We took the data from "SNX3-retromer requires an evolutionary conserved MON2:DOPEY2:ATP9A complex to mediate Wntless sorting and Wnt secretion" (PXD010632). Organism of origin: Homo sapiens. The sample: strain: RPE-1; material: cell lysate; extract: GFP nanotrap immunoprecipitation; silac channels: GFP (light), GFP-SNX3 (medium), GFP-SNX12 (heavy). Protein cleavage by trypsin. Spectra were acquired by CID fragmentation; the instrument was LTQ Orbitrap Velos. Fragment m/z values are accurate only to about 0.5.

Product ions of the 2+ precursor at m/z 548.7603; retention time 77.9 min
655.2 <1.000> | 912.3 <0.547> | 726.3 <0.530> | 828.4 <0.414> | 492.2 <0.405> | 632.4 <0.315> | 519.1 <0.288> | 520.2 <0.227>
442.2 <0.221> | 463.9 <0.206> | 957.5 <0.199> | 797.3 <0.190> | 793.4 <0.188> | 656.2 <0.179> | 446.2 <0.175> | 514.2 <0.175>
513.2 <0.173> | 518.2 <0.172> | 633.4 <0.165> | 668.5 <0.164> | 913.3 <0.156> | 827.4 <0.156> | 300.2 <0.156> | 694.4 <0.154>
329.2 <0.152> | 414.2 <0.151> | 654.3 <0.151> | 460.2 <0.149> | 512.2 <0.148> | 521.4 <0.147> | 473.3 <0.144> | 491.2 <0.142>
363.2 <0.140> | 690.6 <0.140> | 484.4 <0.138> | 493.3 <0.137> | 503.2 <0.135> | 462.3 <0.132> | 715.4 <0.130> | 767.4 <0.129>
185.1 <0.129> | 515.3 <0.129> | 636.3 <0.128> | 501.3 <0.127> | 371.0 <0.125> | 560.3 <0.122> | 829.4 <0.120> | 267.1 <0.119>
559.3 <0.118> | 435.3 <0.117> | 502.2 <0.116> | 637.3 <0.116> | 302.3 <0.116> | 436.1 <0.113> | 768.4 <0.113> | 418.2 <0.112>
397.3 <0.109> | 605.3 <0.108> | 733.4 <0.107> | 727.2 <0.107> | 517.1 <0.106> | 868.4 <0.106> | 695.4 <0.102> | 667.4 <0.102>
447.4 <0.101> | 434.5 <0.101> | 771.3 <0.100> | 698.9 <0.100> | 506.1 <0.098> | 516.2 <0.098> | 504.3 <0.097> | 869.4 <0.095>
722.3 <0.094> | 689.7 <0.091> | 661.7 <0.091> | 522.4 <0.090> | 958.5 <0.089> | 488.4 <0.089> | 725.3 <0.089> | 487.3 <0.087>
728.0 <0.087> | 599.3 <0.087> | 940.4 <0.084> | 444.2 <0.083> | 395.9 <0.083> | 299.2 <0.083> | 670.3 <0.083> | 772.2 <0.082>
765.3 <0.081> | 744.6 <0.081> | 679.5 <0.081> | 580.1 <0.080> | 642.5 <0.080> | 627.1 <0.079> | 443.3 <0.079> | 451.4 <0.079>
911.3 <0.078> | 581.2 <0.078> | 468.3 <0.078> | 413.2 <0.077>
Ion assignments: 185.1 [y1 or b2] | 371.0 [b4] | 442.2 [b5] | 443.3 [b5 isotope] | 492.2 [y3] | 493.3 [y3 isotope] | 605.3 [b6] | 655.2 [y4] | 656.2 [y4 isotope] | 726.3 [y5] | 727.2 [y5 isotope] | 765.3 [b7] | 797.3 [y6] | 912.3 [y7] | 913.3 [y7 isotope]
Top candidate: ALDAAYC[Carbamidomethyl]FR[Label:13C(6)15N(4)] - confident
PTMs: carbamidomethylation on C7 and a heavy SILAC label on R9
Calculated monoisotopic mass: 1095.5047 Da
Mass error: +1.2 ppm
Observed mass: 1095.506 Da
Stretches of unproven order: A1-L2, F8-R9